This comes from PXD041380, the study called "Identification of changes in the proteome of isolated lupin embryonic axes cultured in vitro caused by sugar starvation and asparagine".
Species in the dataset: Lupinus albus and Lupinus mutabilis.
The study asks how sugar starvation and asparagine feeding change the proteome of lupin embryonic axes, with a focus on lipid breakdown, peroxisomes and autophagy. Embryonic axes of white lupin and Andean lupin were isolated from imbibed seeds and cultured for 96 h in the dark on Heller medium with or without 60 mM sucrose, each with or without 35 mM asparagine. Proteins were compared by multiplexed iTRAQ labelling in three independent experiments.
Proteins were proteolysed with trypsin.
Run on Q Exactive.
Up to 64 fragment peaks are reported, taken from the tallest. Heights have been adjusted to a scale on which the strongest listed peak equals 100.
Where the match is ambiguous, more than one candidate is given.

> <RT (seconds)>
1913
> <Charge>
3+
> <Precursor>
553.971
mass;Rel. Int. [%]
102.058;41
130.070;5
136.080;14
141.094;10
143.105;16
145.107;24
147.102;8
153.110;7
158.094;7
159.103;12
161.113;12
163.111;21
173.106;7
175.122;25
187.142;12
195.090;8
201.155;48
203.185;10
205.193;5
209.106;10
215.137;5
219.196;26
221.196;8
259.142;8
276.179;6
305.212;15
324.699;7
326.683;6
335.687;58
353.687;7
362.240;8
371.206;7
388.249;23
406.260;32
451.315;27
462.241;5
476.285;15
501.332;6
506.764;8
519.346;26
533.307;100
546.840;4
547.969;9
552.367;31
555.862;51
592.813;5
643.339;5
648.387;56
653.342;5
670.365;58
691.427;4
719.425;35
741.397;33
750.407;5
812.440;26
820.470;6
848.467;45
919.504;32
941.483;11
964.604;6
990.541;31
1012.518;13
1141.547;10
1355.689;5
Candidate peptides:
1. (itraq8)-TIEAEAAHGTVTR, probability 80%
2. (itraq8)-TLEAEAAHGTVTR, probability 15%
Peaks accounted for for the first candidate: 158.09 [y1-NH3], 175.12 [y1], 259.14 [y2-NH3], 305.21 [intact tag], 326.68 [y6-H2O++], 335.69 [y6++], 371.21 [y7++], 406.26 [b1], 462.24 [y9-H2O++], 476.29 [y4], 501.33 [b2-H2O], 506.76 [y10++], 519.35 [b2], 533.31 [y5], 547.97 [precursor-H2O+++], 592.81 [b9++], 643.34 [b10++], 648.39 [b3], 653.34 [y6-NH3], 670.37 [y6], 691.43 [a4], 719.43 [b4], 741.40 [y7], 812.44 [y8], 820.47 [a5], 848.47 [b5], 919.50 [b6], 941.48 [y9], 990.54 [b7], 1012.52 [y10]